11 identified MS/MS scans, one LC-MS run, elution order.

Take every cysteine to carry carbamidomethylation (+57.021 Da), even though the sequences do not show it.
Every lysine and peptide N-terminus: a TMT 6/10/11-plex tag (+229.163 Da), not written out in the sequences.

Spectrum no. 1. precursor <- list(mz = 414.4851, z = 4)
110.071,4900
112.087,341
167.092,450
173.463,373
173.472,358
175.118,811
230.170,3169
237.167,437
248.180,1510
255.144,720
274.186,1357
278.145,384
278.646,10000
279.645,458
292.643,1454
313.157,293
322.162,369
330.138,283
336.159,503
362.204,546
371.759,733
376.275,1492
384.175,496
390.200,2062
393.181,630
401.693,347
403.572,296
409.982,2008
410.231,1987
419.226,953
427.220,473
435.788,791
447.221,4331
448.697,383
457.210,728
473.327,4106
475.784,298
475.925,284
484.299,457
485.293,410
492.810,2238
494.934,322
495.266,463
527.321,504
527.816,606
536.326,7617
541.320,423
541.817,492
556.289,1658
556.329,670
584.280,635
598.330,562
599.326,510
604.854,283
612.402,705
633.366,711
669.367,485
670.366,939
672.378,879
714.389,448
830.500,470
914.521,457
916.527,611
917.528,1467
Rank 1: CGHSNQLRPK (prob. 99%)
Precursor mass error: -1.6 ppm
Protein's organism: Chaetomium thermophilum
Interpreted peaks:
110.071,4900 [Imm-H]
112.087,341 [Imm-R-NH3]
167.092,450 [?]
173.463,373 [?]
173.472,358 [?]
175.118,811 [?]
230.170,3169 [intact tag]
237.167,437 [y2++]
248.180,1510 [?]
255.144,720 [?]
274.186,1357 [?]
278.145,384 [?]
278.646,10000 [?]
279.645,458 [?]
292.643,1454 [b3++]
313.157,293 [?]
322.162,369 [?]
330.138,283 [internal SNQ]
336.159,503 [b4++]
362.204,546 [a1]
371.759,733 [y4++]
376.275,1492 [y1]
384.175,496 [b5-H2O++]
390.200,2062 [b1]
393.181,630 [b5++]
401.693,347 [?]
403.572,296 [y8+++]
409.982,2008 [prec-H2O++++]
410.231,1987 [prec-NH3++++]
419.226,953 [a2]
427.220,473 [b9+++]
435.788,791 [y5++]
447.221,4331 [b2]
448.697,383 [b6-NH3++]
457.210,728 [b6++]
473.327,4106 [y2]
475.784,298 [?]
475.925,284 [?]
484.299,457 [y6-NH3++]
485.293,410 [?]
492.810,2238 [y6++]
494.934,322 [?]
495.266,463 [?]
527.321,504 [y7-H2O++]
527.816,606 [y7-NH3++]
536.326,7617 [y7++]
541.320,423 [?]
541.817,492 [?]
556.289,1658 [a3]
556.329,670 [?]
584.280,635 [b3]
598.330,562 [?]
599.326,510 [?]
604.854,283 [y8++]
612.402,705 [y3-NH3]
633.366,711 [y9++]
669.367,485 [?]
670.366,939 [?]
672.378,879 [?]
714.389,448 [?]
830.500,470 [?]
914.521,457 [?]
916.527,611 [?]
917.528,1467 [?]

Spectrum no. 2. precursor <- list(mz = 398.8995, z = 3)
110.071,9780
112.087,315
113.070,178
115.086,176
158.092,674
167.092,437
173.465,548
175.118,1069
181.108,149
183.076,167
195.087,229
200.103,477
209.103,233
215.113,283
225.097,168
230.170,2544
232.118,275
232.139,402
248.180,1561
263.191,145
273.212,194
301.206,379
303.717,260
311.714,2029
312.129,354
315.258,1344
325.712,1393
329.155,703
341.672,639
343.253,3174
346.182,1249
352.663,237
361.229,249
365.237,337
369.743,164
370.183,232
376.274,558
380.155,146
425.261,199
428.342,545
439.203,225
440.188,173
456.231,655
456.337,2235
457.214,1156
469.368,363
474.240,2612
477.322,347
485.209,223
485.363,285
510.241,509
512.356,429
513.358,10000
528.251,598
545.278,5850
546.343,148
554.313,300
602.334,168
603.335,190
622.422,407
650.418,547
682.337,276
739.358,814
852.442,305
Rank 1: LIGHAQNGR (prob. 99%)
Precursor mass error: -5.5 ppm
Protein's organism: Chaetomium thermophilum
Interpreted peaks:
110.071,9780 [Imm-H]
112.087,315 [Imm-R-NH3]
113.070,178 [?]
115.086,176 [?]
158.092,674 [y1-NH3]
167.092,437 [internal GH-CO]
173.465,548 [?]
175.118,1069 [y1]
181.108,149 [internal HA-CO]
183.076,167 [?]
195.087,229 [internal GH]
200.103,477 [internal AQ]
209.103,233 [internal HA]
215.113,283 [y2-NH3]
225.097,168 [?]
230.170,2544 [intact tag]
232.118,275 [?]
232.139,402 [y2]
248.180,1561 [?]
263.191,145 [?]
273.212,194 [?]
301.206,379 [?]
303.717,260 [?]
311.714,2029 [?]
312.129,354 [?]
315.258,1344 [a1]
325.712,1393 [b4++]
329.155,703 [y3-NH3]
341.672,639 [y6++]
343.253,3174 [b1]
346.182,1249 [y3]
352.663,237 [?]
361.229,249 [b5++]
365.237,337 [?]
369.743,164 [?]
370.183,232 [y7++]
376.274,558 [?]
380.155,146 [?]
425.261,199 [b6++]
428.342,545 [a2]
439.203,225 [?]
440.188,173 [?]
456.231,655 [y4-H2O]
456.337,2235 [b2]
457.214,1156 [y4-NH3]
469.368,363 [?]
474.240,2612 [y4]
477.322,347 [?]
485.209,223 [?]
485.363,285 [a3]
510.241,509 [?]
512.356,429 [?]
513.358,10000 [b3]
528.251,598 [y5-NH3]
545.278,5850 [y5]
546.343,148 [?]
554.313,300 [?]
602.334,168 [?]
603.335,190 [?]
622.422,407 [a4]
650.418,547 [b4]
682.337,276 [y6]
739.358,814 [y7]
852.442,305 [y8]

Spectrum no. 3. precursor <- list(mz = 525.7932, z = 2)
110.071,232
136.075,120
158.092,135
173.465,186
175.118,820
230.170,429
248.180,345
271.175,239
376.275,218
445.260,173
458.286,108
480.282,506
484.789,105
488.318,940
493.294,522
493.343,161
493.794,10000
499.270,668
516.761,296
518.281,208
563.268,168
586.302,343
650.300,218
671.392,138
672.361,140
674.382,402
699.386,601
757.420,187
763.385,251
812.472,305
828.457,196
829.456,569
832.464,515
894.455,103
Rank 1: M(ox)ADSILR (prob. 90%); alternatively M(ox)ADSLLR (prob. 10%)
Precursor mass error: -2.3 ppm
Interpreted peaks (best match):
110.071,232 [?]
136.075,120 [?]
158.092,135 [y1-NH3]
173.465,186 [?]
175.118,820 [y1]
230.170,429 [intact tag]
248.180,345 [?]
271.175,239 [y2-NH3]
376.275,218 [?]
445.260,173 [?]
458.286,108 [?]
480.282,506 [?]
484.789,105 [?]
488.318,940 [y4]
493.294,522 [?]
493.343,161 [?]
493.794,10000 [prec-CH4SO++]
499.270,668 [b3-CH4SO]
516.761,296 [?]
518.281,208 [?]
563.268,168 [b3]
586.302,343 [b4-CH4SO]
650.300,218 [b4]
671.392,138 [?]
672.361,140 [?]
674.382,402 [y6]
699.386,601 [b5-CH4SO]
757.420,187 [?]
763.385,251 [b5]
812.472,305 [b6-CH4SO]
828.457,196 [?]
829.456,569 [?]
832.464,515 [?]
894.455,103 [?]

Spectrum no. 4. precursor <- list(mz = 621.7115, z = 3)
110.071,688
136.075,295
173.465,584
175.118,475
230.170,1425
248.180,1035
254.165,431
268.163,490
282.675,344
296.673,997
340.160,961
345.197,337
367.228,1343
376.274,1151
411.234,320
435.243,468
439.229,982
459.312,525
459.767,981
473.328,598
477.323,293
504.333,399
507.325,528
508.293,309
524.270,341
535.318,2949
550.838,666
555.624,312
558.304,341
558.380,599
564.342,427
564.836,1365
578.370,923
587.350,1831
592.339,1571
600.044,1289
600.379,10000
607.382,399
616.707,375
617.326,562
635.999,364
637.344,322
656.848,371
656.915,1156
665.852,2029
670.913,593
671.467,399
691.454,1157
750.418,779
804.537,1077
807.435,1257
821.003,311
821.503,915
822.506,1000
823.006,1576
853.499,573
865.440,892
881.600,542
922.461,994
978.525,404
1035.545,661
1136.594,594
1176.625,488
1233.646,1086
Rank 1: DSKEPLIVM(ox)K (prob. 90%)
Precursor mass error: -1.5 ppm
Protein's organism: Chaetomium thermophilum
Interpreted peaks:
110.071,688 [?]
136.075,295 [?]
173.465,584 [?]
175.118,475 [?]
230.170,1425 [intact tag]
248.180,1035 [?]
254.165,431 [?]
268.163,490 [?]
282.675,344 [?]
296.673,997 [?]
340.160,961 [?]
345.197,337 [b1]
367.228,1343 [?]
376.274,1151 [y1]
411.234,320 [?]
435.243,468 [?]
439.229,982 [?]
459.312,525 [y2-CH4SO]
459.767,981 [b4++]
473.328,598 [?]
477.323,293 [?]
504.333,399 [?]
507.325,528 [?]
508.293,309 [b5++]
524.270,341 [?]
535.318,2949 [?]
550.838,666 [?]
555.624,312 [?]
558.304,341 [?]
558.380,599 [y3-CH4SO]
564.342,427 [?]
564.836,1365 [b6++]
578.370,923 [?]
587.350,1831 [?]
592.339,1571 [?]
600.044,1289 [?]
600.379,10000 [prec-CH4SO+++]
607.382,399 [?]
616.707,375 [?]
617.326,562 [?]
635.999,364 [?]
637.344,322 [?]
656.848,371 [?]
656.915,1156 [?]
665.852,2029 [?]
670.913,593 [b8++]
671.467,399 [y4-CH4SO]
691.454,1157 [?]
750.418,779 [?]
804.537,1077 [?]
807.435,1257 [?]
821.003,311 [?]
821.503,915 [?]
822.506,1000 [?]
823.006,1576 [?]
853.499,573 [?]
865.440,892 [?]
881.600,542 [y6-CH4SO]
922.461,994 [?]
978.525,404 [?]
1035.545,661 [?]
1136.594,594 [?]
1176.625,488 [?]
1233.646,1086 [?]

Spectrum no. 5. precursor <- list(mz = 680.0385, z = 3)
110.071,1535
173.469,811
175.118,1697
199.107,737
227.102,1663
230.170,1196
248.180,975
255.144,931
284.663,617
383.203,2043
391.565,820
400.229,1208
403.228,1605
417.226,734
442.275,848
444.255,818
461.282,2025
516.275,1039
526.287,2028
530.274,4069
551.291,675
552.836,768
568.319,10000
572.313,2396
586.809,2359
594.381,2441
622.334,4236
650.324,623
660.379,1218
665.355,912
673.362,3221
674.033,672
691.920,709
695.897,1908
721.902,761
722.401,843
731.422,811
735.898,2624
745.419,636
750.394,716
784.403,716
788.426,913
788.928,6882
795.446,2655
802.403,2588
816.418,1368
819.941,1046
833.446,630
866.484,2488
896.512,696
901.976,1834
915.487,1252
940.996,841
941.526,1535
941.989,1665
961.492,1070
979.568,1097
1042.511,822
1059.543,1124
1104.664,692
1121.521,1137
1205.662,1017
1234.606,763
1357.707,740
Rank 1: DRFNAPELANLPAPQR (prob. 99%)
Precursor mass error: -1.1 ppm
Protein's organism: Chaetomium thermophilum
Interpreted peaks:
110.071,1535 [?]
173.469,811 [?]
175.118,1697 [y1]
199.107,737 [internal PE-CO]
227.102,1663 [internal PE]
230.170,1196 [intact tag]
248.180,975 [?]
255.144,931 [?]
284.663,617 [y5++]
383.203,2043 [y3-NH3]
391.565,820 [?]
400.229,1208 [y3]
403.228,1605 [?]
417.226,734 [b5++]
442.275,848 [?]
444.255,818 [?]
461.282,2025 [?]
516.275,1039 [?]
526.287,2028 [?]
530.274,4069 [b7++]
551.291,675 [y5-NH3]
552.836,768 [?]
568.319,10000 [y5]
572.313,2396 [?]
586.809,2359 [?]
594.381,2441 [?]
622.334,4236 [b9++]
650.324,623 [?]
660.379,1218 [?]
665.355,912 [?]
673.362,3221 [?]
674.033,672 [prec-H2O+++]
691.920,709 [?]
695.897,1908 [?]
721.902,761 [?]
722.401,843 [?]
731.422,811 [?]
735.898,2624 [b11++]
745.419,636 [?]
750.394,716 [?]
784.403,716 [?]
788.426,913 [?]
788.928,6882 [?]
795.446,2655 [y7]
802.403,2588 [?]
816.418,1368 [b5-NH3]
819.941,1046 [b13++]
833.446,630 [b5]
866.484,2488 [y8]
896.512,696 [?]
901.976,1834 [?]
915.487,1252 [?]
940.996,841 [?]
941.526,1535 [?]
941.989,1665 [?]
961.492,1070 [?]
979.568,1097 [y9]
1042.511,822 [b7-NH3]
1059.543,1124 [b7]
1104.664,692 [?]
1121.521,1137 [?]
1205.662,1017 [y11]
1234.606,763 [?]
1357.707,740 [b10]

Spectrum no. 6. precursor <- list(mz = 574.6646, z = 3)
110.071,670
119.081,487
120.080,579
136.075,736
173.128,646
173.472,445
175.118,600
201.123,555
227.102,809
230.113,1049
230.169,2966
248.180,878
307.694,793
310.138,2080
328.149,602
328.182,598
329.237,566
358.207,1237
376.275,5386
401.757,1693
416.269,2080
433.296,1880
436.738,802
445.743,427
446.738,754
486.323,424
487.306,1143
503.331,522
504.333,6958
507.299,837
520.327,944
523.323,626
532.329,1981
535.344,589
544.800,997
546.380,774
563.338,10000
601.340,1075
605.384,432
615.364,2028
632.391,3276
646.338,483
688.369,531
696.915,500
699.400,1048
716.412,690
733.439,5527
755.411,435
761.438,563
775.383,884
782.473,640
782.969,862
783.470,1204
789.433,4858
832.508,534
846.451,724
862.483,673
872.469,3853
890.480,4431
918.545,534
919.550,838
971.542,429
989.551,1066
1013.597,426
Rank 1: SVFPETVTQQK (prob. 99%)
Precursor mass error: -2.6 ppm
Protein's organism: Chaetomium thermophilum
Interpreted peaks:
110.071,670 [?]
119.081,487 [?]
120.080,579 [Imm-F]
136.075,736 [?]
173.128,646 [internal TV-CO]
173.472,445 [?]
175.118,600 [?]
201.123,555 [internal TV]
227.102,809 [internal PE]
230.113,1049 [internal TQ]
230.169,2966 [intact tag]
248.180,878 [?]
307.694,793 [?]
310.138,2080 [internal PET-H2O]
328.149,602 [internal PET]
328.182,598 [?]
329.237,566 [?]
358.207,1237 [?]
376.275,5386 [y1]
401.757,1693 [?]
416.269,2080 [b2]
433.296,1880 [?]
436.738,802 [?]
445.743,427 [?]
446.738,754 [?]
486.323,424 [y2-H2O]
487.306,1143 [y2-NH3]
503.331,522 [?]
504.333,6958 [y2]
507.299,837 [?]
520.327,944 [?]
523.323,626 [?]
532.329,1981 [?]
535.344,589 [a3]
544.800,997 [?]
546.380,774 [?]
563.338,10000 [b3]
601.340,1075 [?]
605.384,432 [?]
615.364,2028 [y3-NH3]
632.391,3276 [y3]
646.338,483 [?]
688.369,531 [?]
696.915,500 [?]
699.400,1048 [?]
716.412,690 [y4-NH3]
733.439,5527 [y4]
755.411,435 [?]
761.438,563 [a5]
775.383,884 [?]
782.473,640 [?]
782.969,862 [?]
783.470,1204 [?]
789.433,4858 [b5]
832.508,534 [y5]
846.451,724 [?]
862.483,673 [a6]
872.469,3853 [b6-H2O]
890.480,4431 [b6]
918.545,534 [?]
919.550,838 [?]
971.542,429 [b7-H2O]
989.551,1066 [b7]
1013.597,426 [?]

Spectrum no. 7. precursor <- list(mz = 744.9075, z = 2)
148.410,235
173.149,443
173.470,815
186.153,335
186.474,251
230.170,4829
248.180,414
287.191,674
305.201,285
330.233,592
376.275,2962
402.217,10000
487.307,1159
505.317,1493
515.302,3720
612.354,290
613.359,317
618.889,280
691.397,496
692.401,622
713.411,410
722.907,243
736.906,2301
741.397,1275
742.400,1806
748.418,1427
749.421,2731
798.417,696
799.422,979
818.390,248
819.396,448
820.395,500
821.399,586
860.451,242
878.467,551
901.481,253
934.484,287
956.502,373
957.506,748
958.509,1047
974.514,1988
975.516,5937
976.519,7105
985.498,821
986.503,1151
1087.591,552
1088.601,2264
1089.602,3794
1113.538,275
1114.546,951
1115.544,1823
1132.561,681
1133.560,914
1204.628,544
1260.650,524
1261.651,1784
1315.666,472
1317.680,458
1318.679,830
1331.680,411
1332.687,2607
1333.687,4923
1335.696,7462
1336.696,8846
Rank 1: GDLPEGWEK (prob. 99%)
Precursor mass error: -1.4 ppm
Protein's organism: Chaetomium thermophilum
Interpreted peaks:
148.410,235 [?]
173.149,443 [?]
173.470,815 [?]
186.153,335 [?]
186.474,251 [?]
230.170,4829 [intact tag]
248.180,414 [?]
287.191,674 [b1]
305.201,285 [?]
330.233,592 [?]
376.275,2962 [y1]
402.217,10000 [b2]
487.307,1159 [a3]
505.317,1493 [y2]
515.302,3720 [b3]
612.354,290 [b4]
613.359,317 [?]
618.889,280 [?]
691.397,496 [y3]
692.401,622 [?]
713.411,410 [?]
722.907,243 [?]
736.906,2301 [?]
741.397,1275 [b5]
742.400,1806 [?]
748.418,1427 [y4]
749.421,2731 [?]
798.417,696 [b6]
799.422,979 [?]
818.390,248 [?]
819.396,448 [?]
820.395,500 [?]
821.399,586 [?]
860.451,242 [?]
878.467,551 [?]
901.481,253 [?]
934.484,287 [?]
956.502,373 [y6-H2O]
957.506,748 [?]
958.509,1047 [?]
974.514,1988 [y6]
975.516,5937 [?]
976.519,7105 [?]
985.498,821 [?]
986.503,1151 [?]
1087.591,552 [y7]
1088.601,2264 [?]
1089.602,3794 [?]
1113.538,275 [b8]
1114.546,951 [?]
1115.544,1823 [?]
1132.561,681 [?]
1133.560,914 [?]
1204.628,544 [?]
1260.650,524 [?]
1261.651,1784 [?]
1315.666,472 [?]
1317.680,458 [?]
1318.679,830 [?]
1331.680,411 [?]
1332.687,2607 [?]
1333.687,4923 [?]
1335.696,7462 [?]
1336.696,8846 [?]

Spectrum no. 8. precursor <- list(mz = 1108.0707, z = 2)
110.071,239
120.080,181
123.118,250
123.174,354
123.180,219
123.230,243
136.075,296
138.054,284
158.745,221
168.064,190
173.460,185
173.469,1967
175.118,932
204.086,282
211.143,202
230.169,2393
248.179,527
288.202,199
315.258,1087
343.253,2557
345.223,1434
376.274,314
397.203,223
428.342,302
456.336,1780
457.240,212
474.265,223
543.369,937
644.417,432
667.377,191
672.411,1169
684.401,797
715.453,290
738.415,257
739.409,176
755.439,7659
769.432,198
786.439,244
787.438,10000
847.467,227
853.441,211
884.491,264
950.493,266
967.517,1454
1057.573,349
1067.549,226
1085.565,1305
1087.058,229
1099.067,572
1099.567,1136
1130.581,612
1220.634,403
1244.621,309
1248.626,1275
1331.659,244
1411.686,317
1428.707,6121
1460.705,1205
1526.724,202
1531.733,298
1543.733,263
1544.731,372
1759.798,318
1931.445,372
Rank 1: LLSEDPSNYPDAPLEGIR (prob. 99%)
Precursor mass error: -4.6 ppm
Protein's organism: Chaetomium thermophilum
Interpreted peaks:
110.071,239 [?]
120.080,181 [?]
123.118,250 [?]
123.174,354 [?]
123.180,219 [?]
123.230,243 [?]
136.075,296 [Imm-Y]
138.054,284 [?]
158.745,221 [?]
168.064,190 [?]
173.460,185 [?]
173.469,1967 [?]
175.118,932 [y1]
204.086,282 [?]
211.143,202 [internal PL]
230.169,2393 [intact tag]
248.179,527 [?]
288.202,199 [y2]
315.258,1087 [a1]
343.253,2557 [b1]
345.223,1434 [y3]
376.274,314 [?]
397.203,223 [?]
428.342,302 [a2]
456.336,1780 [b2]
457.240,212 [y4-NH3]
474.265,223 [y4]
543.369,937 [b3]
644.417,432 [a4]
667.377,191 [y6-NH3]
672.411,1169 [b4]
684.401,797 [y6]
715.453,290 [?]
738.415,257 [y7-NH3]
739.409,176 [?]
755.439,7659 [y7]
769.432,198 [b5-H2O]
786.439,244 [?]
787.438,10000 [b5]
847.467,227 [?]
853.441,211 [y8-NH3]
884.491,264 [b6]
950.493,266 [y9-NH3]
967.517,1454 [y9]
1057.573,349 [a8]
1067.549,226 [b8-H2O]
1085.565,1305 [b8]
1087.058,229 [?]
1099.067,572 [prec-H2O++]
1099.567,1136 [prec-NH3++]
1130.581,612 [y10]
1220.634,403 [a9]
1244.621,309 [y11]
1248.626,1275 [b9]
1331.659,244 [y12]
1411.686,317 [y13-NH3]
1428.707,6121 [y13]
1460.705,1205 [b11]
1526.724,202 [?]
1531.733,298 [b12]
1543.733,263 [y14]
1544.731,372 [y14 isotope]
1759.798,318 [y16]
1931.445,372 [?]

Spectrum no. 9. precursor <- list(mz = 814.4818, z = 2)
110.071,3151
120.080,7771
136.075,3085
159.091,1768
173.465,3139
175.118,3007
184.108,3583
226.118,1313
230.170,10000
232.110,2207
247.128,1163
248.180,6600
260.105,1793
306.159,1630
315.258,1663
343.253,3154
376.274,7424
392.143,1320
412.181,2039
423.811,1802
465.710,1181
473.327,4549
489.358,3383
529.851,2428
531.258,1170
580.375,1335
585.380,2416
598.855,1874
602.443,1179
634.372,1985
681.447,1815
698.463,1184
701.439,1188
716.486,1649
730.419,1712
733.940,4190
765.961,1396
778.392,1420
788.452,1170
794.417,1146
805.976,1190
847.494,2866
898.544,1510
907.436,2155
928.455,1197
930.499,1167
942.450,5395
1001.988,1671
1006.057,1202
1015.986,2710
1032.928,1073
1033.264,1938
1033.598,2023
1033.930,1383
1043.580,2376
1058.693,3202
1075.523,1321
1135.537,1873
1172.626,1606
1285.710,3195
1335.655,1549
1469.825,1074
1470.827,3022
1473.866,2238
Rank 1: LLELAEGGTQVLR (prob. 99%)
Precursor mass error: -1.1 ppm
Protein's organism: Chaetomium thermophilum
Interpreted peaks:
110.071,3151 [?]
120.080,7771 [?]
136.075,3085 [?]
159.091,1768 [?]
173.465,3139 [?]
175.118,3007 [y1]
184.108,3583 [?]
226.118,1313 [?]
230.170,10000 [intact tag]
232.110,2207 [?]
247.128,1163 [?]
248.180,6600 [?]
260.105,1793 [?]
306.159,1630 [?]
315.258,1663 [a1]
343.253,3154 [b1]
376.274,7424 [?]
392.143,1320 [?]
412.181,2039 [?]
423.811,1802 [?]
465.710,1181 [?]
473.327,4549 [?]
489.358,3383 [?]
529.851,2428 [?]
531.258,1170 [?]
580.375,1335 [?]
585.380,2416 [b3]
598.855,1874 [?]
602.443,1179 [?]
634.372,1985 [?]
681.447,1815 [?]
698.463,1184 [b4]
701.439,1188 [?]
716.486,1649 [?]
730.419,1712 [y7]
733.940,4190 [?]
765.961,1396 [?]
778.392,1420 [?]
788.452,1170 [?]
794.417,1146 [?]
805.976,1190 [?]
847.494,2866 [?]
898.544,1510 [b6]
907.436,2155 [?]
928.455,1197 [?]
930.499,1167 [y9]
942.450,5395 [?]
1001.988,1671 [?]
1006.057,1202 [?]
1015.986,2710 [?]
1032.928,1073 [?]
1033.264,1938 [?]
1033.598,2023 [?]
1033.930,1383 [?]
1043.580,2376 [y10]
1058.693,3202 [?]
1075.523,1321 [?]
1135.537,1873 [?]
1172.626,1606 [y11]
1285.710,3195 [y12]
1335.655,1549 [?]
1469.825,1074 [?]
1470.827,3022 [?]
1473.866,2238 [?]

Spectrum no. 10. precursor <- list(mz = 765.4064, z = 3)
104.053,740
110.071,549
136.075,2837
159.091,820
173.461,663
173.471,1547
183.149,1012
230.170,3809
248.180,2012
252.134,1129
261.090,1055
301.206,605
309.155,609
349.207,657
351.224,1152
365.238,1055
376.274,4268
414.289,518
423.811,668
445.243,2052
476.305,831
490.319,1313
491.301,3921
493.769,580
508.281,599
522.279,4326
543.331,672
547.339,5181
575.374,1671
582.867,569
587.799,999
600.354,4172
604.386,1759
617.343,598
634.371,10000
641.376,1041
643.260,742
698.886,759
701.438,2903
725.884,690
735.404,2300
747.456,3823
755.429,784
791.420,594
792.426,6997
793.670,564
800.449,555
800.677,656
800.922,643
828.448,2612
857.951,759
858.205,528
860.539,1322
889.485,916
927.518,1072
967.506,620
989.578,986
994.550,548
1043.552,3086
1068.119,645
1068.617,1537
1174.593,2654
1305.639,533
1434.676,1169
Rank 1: VFVCGPPGMMELISGNK (prob. 99%)
Precursor mass error: -2.8 ppm
Protein's organism: Chaetomium thermophilum
Interpreted peaks:
104.053,740 [Imm-M]
110.071,549 [?]
136.075,2837 [?]
159.091,820 [?]
173.461,663 [?]
173.471,1547 [?]
183.149,1012 [?]
230.170,3809 [intact tag]
248.180,2012 [?]
252.134,1129 [internal GPP]
261.090,1055 [internal ME]
301.206,605 [?]
309.155,609 [internal GPPG]
349.207,657 [?]
351.224,1152 [?]
365.238,1055 [?]
376.274,4268 [y1]
414.289,518 [?]
423.811,668 [?]
445.243,2052 [?]
476.305,831 [b2]
490.319,1313 [y2]
491.301,3921 [?]
493.769,580 [?]
508.281,599 [?]
522.279,4326 [?]
543.331,672 [?]
547.339,5181 [y3]
575.374,1671 [b3]
582.867,569 [?]
587.799,999 [?]
600.354,4172 [?]
604.386,1759 [?]
617.343,598 [y4-NH3]
634.371,10000 [y4]
641.376,1041 [?]
643.260,742 [internal PPGMME]
698.886,759 [?]
701.438,2903 [?]
725.884,690 [?]
735.404,2300 [b4]
747.456,3823 [y5]
755.429,784 [?]
791.420,594 [?]
792.426,6997 [b5]
793.670,564 [?]
800.449,555 [?]
800.677,656 [?]
800.922,643 [?]
828.448,2612 [?]
857.951,759 [?]
858.205,528 [?]
860.539,1322 [y6]
889.485,916 [b6]
927.518,1072 [?]
967.506,620 [?]
989.578,986 [y7]
994.550,548 [?]
1043.552,3086 [b8]
1068.119,645 [?]
1068.617,1537 [?]
1174.593,2654 [b9]
1305.639,533 [b10]
1434.676,1169 [b11]

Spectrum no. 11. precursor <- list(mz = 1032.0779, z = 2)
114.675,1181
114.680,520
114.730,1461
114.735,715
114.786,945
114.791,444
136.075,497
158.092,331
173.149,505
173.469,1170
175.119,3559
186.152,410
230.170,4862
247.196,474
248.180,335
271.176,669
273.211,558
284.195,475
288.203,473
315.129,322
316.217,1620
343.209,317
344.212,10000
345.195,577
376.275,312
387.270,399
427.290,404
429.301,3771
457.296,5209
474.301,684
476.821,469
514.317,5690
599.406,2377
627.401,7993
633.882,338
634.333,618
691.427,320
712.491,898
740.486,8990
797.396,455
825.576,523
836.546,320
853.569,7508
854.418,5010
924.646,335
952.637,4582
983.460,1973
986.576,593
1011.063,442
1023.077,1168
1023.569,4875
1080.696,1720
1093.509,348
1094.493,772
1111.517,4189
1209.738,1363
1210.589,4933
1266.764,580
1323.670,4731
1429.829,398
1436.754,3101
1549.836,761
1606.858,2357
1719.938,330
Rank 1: NIGLLLVQEGYCSVIR (prob. 99%)
Precursor mass error: -1.7 ppm
Protein's organism: Chaetomium thermophilum
Interpreted peaks:
114.675,1181 [?]
114.680,520 [?]
114.730,1461 [?]
114.735,715 [?]
114.786,945 [?]
114.791,444 [?]
136.075,497 [Imm-Y]
158.092,331 [y1-NH3]
173.149,505 [?]
173.469,1170 [?]
175.119,3559 [y1]
186.152,410 [?]
230.170,4862 [intact tag]
247.196,474 [?]
248.180,335 [?]
271.176,669 [y2-NH3]
273.211,558 [?]
284.195,475 [internal IGL]
288.203,473 [y2]
315.129,322 [internal QEG]
316.217,1620 [a1]
343.209,317 [?]
344.212,10000 [b1]
345.195,577 [?]
376.275,312 [?]
387.270,399 [y3]
427.290,404 [?]
429.301,3771 [a2]
457.296,5209 [b2]
474.301,684 [y4]
476.821,469 [?]
514.317,5690 [b3]
599.406,2377 [a4]
627.401,7993 [b4]
633.882,338 [?]
634.333,618 [y5]
691.427,320 [?]
712.491,898 [a5]
740.486,8990 [b5]
797.396,455 [y6]
825.576,523 [a6]
836.546,320 [b6-NH3]
853.569,7508 [b6]
854.418,5010 [y7]
924.646,335 [a7]
952.637,4582 [b7]
983.460,1973 [y8]
986.576,593 [?]
1011.063,442 [?]
1023.077,1168 [prec-H2O++]
1023.569,4875 [prec-NH3++]
1080.696,1720 [b8]
1093.509,348 [y9-H2O]
1094.493,772 [y9-NH3]
1111.517,4189 [y9]
1209.738,1363 [b9]
1210.589,4933 [y10]
1266.764,580 [b10]
1323.670,4731 [y11]
1429.829,398 [b11]
1436.754,3101 [y12]
1549.836,761 [y13]
1606.858,2357 [y14]
1719.938,330 [y15]

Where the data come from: Sample: Thermochaetoides thermophila. Sample conditions: strain: CGMCC 3.17990; material: mycelium; medium: CCM medium; time: 3 days growth; temperature: 30, 50 and 55 °C mixed in one TMT set; fraction: 8. The enzyme used for digestion was trypsin. The peptide ions were fragmented by HCD; the mass spectrometer was Q Exactive Plus.